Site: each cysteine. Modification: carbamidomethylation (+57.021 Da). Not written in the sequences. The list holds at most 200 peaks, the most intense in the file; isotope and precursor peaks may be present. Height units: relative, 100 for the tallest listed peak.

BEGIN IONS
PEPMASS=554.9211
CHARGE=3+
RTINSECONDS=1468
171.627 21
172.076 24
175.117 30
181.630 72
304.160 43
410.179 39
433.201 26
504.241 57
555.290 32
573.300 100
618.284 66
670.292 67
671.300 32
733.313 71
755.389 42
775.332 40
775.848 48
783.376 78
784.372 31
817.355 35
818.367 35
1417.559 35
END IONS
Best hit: ASNHPYLFDNAEER, 0.99
Mods: none; Precursor error: -1.2 ppm; Cleavages seen: 9 of 13; Source protein: Chromo domain-containing protein 1 (CHD1, P32657); Protein positions: 658-671; Species: Saccharomyces cerevisiae
Identified fragments:
m/z 175.12: y1 +R
m/z 304.16: y2 +E
m/z 433.20: y3 +E
m/z 504.24: y4 +A
m/z 618.28: y5 +N
m/z 733.31: y6 +D
m/z 410.18: b4
m/z 670.29: b6 +PY
m/z 783.38: b7 +L
m/z 671.30: b6 13C

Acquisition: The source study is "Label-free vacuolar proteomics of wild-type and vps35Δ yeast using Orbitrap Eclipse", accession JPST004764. This sample is of Saccharomyces cerevisiae origin. Sample details: strain: BY4741; material: isolated vacuoles; genotype: vps35 deletion; time: stationary phase. The peptides come from proteins digested with trypsin. How were the spectra acquired? On Orbitrap Eclipse, using HCD.